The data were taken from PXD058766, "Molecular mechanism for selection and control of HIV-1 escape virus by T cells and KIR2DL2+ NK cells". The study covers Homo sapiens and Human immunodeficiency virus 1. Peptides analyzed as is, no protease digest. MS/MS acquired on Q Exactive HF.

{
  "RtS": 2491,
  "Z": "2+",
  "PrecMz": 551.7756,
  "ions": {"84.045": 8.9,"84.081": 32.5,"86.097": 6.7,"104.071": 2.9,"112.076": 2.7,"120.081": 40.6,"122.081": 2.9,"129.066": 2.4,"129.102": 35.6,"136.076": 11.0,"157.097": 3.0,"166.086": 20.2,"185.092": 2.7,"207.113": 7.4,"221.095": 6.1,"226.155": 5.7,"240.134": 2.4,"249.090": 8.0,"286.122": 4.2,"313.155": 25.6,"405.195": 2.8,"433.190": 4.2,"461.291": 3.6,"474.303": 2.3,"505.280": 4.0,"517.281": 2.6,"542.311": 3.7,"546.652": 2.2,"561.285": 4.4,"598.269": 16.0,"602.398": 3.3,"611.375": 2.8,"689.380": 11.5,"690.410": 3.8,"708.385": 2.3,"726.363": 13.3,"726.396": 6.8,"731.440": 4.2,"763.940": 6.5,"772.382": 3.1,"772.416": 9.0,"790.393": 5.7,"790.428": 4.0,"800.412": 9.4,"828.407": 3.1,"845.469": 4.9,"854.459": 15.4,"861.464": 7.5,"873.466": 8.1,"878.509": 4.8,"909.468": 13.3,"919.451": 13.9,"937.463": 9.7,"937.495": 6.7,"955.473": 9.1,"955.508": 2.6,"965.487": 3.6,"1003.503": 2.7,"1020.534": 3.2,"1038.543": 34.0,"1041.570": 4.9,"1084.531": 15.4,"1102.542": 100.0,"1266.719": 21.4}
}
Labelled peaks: y1+ +F (166.086) | y2+ +F (313.155) | y5+ +PGM (598.269) | y6+ +K (726.363) | y7+ +K (854.459) | y8+ +T (955.508) | b2+ +M[Oxidation]T (249.090) | b4+ +KK (505.280) | b7+ +PGM (790.393) | b8+ +F (937.463) | y8-H2O+ (937.495) | b2-CH4SO+ (185.092) | b7-CH4SO+ (726.396) | b7-H2O+ (772.382) | b8-CH4SO+ (873.466) | b8-H2O+ (919.451) | a2+ (221.095) | a8+ (909.468) | parent+ (1102.542) | int(PGM) (286.122) | int(PGMF) (433.190) | Imm-K-NH3 (84.081) | Imm-F (120.081)
Candidate: M[Oxidation]TKKPGMFF (confidence 99%)
PTMs: oxidation on M1
Precursor mass error: +1.4 ppm
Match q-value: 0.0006
Protein: Glucose-6-phosphate 1-dehydrogenase (G6PD, P11413)
Residues: 405-413
Measured neutral mass: 1101.537 Da
Residues the ladder does not order: P5-M7